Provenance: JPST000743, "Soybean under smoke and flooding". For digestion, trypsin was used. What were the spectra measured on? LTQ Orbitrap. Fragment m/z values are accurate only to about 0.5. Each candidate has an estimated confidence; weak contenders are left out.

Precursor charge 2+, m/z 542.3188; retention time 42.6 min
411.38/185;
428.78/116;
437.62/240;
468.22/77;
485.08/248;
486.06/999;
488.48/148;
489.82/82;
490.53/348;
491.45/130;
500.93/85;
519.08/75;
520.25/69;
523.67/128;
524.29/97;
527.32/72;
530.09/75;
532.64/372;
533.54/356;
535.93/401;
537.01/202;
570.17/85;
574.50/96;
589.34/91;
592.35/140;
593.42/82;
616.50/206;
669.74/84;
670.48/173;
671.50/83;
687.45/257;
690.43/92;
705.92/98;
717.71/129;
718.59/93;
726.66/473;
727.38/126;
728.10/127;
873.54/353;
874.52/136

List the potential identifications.
LPWAQSIIR, 99%

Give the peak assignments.
y4	488.48
y5	616.50
y6	687.45
y7	873.54
y8^2+	486.06
b4	468.22
y6-NH3	670.48
y6-NH3 13C	671.50
y7 13C	874.52

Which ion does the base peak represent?
The m/z 486.06 peak is y8^2+, meaning the last 8 residues (PWAQSIIR), charge 2+.